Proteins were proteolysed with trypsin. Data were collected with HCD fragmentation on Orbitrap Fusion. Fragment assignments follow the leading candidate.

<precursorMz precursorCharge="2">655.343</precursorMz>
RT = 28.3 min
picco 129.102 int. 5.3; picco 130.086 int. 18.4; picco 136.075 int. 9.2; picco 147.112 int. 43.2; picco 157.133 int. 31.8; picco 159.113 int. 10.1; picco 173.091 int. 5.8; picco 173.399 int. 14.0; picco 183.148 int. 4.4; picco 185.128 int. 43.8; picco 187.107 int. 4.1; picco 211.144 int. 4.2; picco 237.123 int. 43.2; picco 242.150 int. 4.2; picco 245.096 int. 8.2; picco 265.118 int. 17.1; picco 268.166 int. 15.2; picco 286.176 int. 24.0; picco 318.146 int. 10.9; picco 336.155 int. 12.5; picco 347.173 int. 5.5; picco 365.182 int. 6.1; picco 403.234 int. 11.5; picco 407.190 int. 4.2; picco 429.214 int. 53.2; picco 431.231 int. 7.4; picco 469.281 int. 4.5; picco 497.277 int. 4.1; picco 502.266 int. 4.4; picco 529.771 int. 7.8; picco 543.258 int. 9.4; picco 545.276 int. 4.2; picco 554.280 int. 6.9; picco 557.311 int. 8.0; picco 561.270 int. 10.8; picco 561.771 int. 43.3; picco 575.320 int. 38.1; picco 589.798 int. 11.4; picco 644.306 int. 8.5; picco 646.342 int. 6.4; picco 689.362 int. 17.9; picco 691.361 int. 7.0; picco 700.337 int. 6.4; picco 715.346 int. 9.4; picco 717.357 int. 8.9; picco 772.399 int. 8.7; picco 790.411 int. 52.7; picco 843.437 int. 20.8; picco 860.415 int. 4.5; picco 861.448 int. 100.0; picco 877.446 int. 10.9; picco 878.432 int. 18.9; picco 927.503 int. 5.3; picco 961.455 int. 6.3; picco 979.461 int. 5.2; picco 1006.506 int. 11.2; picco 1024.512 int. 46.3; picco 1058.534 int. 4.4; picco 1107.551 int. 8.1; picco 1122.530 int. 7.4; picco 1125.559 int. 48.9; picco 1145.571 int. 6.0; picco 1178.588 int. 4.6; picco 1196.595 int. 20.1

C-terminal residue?
That is lysine (K).

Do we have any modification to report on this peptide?
Yes, modified as follows: dioxidation on W10.

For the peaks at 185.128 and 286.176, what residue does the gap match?
Gap 101.048: threonine (T), residue mass 101.048.

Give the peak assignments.
y1+ +K = 147.112, y2+ +W(+31.99) = 365.182, y4+ +PL = 575.320, y5+ +N = 689.362, y6+ +T = 790.411, y7+ +A = 861.448, y7++ = 431.231, y8+ +Y = 1024.512, y9+ +T = 1125.559, y10+ +A = 1196.595, b2+ +LA = 185.128, b3+ +T = 286.176, y1-H2O+ = 129.102, y1-NH3+ = 130.086, y2-H2O+ = 347.173, y4-H2O+ = 557.311, y6-H2O+ = 772.399, y7-H2O+ = 843.437, y8-H2O+ = 1006.506, y9-H2O+ = 1107.551, y9-H2O++ = 554.280, y10-H2O+ = 1178.588, y10-H2O++ = 589.798, b3-H2O+ = 268.166, b5-H2O+ = 502.266, b7-H2O+ = 717.357, b9-H2O+ = 927.503, b10-H2O+ = 1145.571, a2+ = 157.133, parent-H2O++ = 646.342, int(AT) = 173.091, int(PL-CO) = 183.148, int(PL) = 211.144, int(TY-CO) = 237.123, int(TY) = 265.118, int(ATY-H2O) = 318.146, int(ATY) = 336.155, int(ATYA) = 407.190, int(PLW(+31.99)) = 429.214, int(NPLW(+31.99)) = 543.258, immonium Y = 136.075

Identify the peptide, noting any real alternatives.
* LATYATNPLW(+31.99)K (high)

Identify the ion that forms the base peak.
The peak at m/z 861.448 is y7+: the last 7 residues (ATNPLWK), charge 1+.